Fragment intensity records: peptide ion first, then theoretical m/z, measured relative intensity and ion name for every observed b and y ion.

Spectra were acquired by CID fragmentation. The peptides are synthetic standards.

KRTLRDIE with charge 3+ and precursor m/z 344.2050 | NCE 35
(451.7563 17) "y7²⁺"
(442.2773 39) "b7²⁺"
(386.2510 26) "b3"
(385.7352 78) "b6²⁺"
(323.1819 100) "y5²⁺"
(261.1445 52) "y2"
(148.0604 52) "y1"

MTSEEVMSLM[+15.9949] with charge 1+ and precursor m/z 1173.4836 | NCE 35
(1042.4431 7) "y9"
(1008.4376 100) "b9"
(941.3954 4) "y8"
(895.3536 25) "b8"
(854.3634 3) "y7"
(808.3215 41) "b7"
(725.3208 5) "y6"
(677.2811 22) "b6"
(596.2783 10) "y5"
(578.2126 4) "b5"
(497.2098 18) "y4"
(449.1701 3) "b4"
(366.1693 1) "y3"

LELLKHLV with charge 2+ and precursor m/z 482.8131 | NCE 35
(851.5349 4) "y7"
(847.5400 5) "b7"
(734.4559 7) "b6"
(722.4923 45) "y6"
(609.4083 15) "y5"
(597.3970 1) "b5"
(496.3242 11) "y4"
(469.3021 14) "b4"
(426.2711 18) "y7²⁺"
(424.2737 100) "b7²⁺"
(368.2292 35) "y3"
(361.7498 25) "y6²⁺"
(356.2180 15) "b3"
(299.2021 1) "b5²⁺"
(243.1339 31) "b2"
(231.1703 7) "y2"

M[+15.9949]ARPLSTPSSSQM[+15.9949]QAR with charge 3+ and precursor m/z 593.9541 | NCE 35
(1007.4575 7) "y9"
(957.4822 4) "b9"
(910.4047 4) "y8"
(823.3727 9) "y7"
(803.3716 12) "b15²⁺"
(773.3975 66) "b7"
(767.8531 12) "b14²⁺"
(736.3406 10) "y6"
(703.8238 13) "b13²⁺"
(672.3497 7) "b6"
(654.8143 3) "y12²⁺"
(649.3086 12) "y5"
(630.3061 12) "b12²⁺"
(585.3177 15) "b5"
(566.2768 13) "b11²⁺"
(554.7562 9) "y10²⁺"
(522.7607 7) "b10²⁺"
(521.2501 13) "y4"
(504.2324 100) "y9²⁺"
(479.2448 12) "b9²⁺"
(472.2337 1) "b4"
(435.7287 3) "b8²⁺"
(412.1900 6) "y7²⁺"
(387.2024 6) "b7²⁺"
(375.1809 1) "b3"
(374.2146 6) "y3"
(368.6740 4) "y6²⁺"
(246.1561 3) "y2"

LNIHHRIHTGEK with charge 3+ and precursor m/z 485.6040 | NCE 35
(977.5275 3) "y8"
(884.5213 2) "b7"
(840.4686 2) "y7"
(771.4373 2) "b6"
(684.3675 8) "y6"
(671.3604 46) "y11²⁺"
(654.8496 100) "b11²⁺"
(615.3362 18) "b5"
(614.3389 78) "y10²⁺"
(590.3283 8) "b10²⁺"
(571.2834 8) "y5"
(561.8176 3) "b9²⁺"
(557.7969 50) "y9²⁺"
(511.2938 8) "b8²⁺"
(489.2674 3) "y8²⁺"
(478.2773 11) "b4"
(442.7643 6) "b7²⁺"
(434.2245 10) "y4"
(420.7379 14) "y7²⁺"
(386.2223 8) "b6²⁺"
(342.6874 2) "y6²⁺"
(341.2183 4) "b3"
(333.1768 3) "y3"
(228.1343 24) "b2"
(147.1128 4) "y1"

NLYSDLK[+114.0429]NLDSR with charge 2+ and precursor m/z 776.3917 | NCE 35
(1377.6644 5) "b11"
(1324.6492 21) "y10"
(1290.6324 25) "b10"
(1175.6055 13) "b9"
(1161.5858 57) "y9"
(1074.5538 19) "y8"
(1062.5215 7) "b8"
(959.5269 23) "y7"
(948.4785 22) "b7"
(846.4428 33) "y6"
(719.3702 44) "y11²⁺"
(706.3406 9) "b6"
(689.3359 9) "b11²⁺"
(662.8282 100) "y10²⁺"
(645.8199 8) "b10²⁺"
(604.3049 51) "y5"
(593.2566 7) "b5"
(588.3064 3) "b9²⁺"
(581.2966 9) "y9²⁺"
(537.7805 4) "y8²⁺"
(531.7643 1) "b8²⁺"
(490.2620 10) "y4"
(480.2671 3) "y7²⁺"
(478.2296 3) "b4"
(474.7429 1) "b7²⁺"
(423.7250 1) "y6²⁺"
(391.1976 25) "b3"
(377.1779 15) "y3"
(262.1510 29) "y2"
(228.1343 3) "b2"

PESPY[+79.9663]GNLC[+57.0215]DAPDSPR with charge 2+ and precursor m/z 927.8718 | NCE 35
(1680.6248 2) "b15"
(1628.6411 5) "y14"
(1583.5720 4) "b14"
(1541.6090 29) "y13"
(1496.5399 20) "b13"
(1444.5563 2) "y12"
(1381.5131 1) "b12"
(1284.4602 16) "b11"
(1213.4231 46) "b10"
(1201.5266 21) "y11"
(1144.5051 5) "y10"
(1098.3962 3) "b9"
(1030.4623 9) "y9"
(938.3655 6) "b8"
(917.3782 16) "y8"
(879.3455 13) "y15²⁺"
(825.2815 4) "b7"
(814.8242 76) "y14²⁺"
(771.3082 100) "y13²⁺"
(757.3475 16) "y7"
(722.7818 2) "y12²⁺"
(711.2385 3) "b6"
(654.2171 4) "b5"
(642.3206 77) "y6"
(572.7562 7) "y10²⁺"
(571.2834 53) "y5"
(515.7347 1) "y9²⁺"
(474.2307 4) "y4"
(411.1874 2) "b4"
(359.2037 31) "y3"
(314.1347 6) "b3"
(272.1717 2) "y2"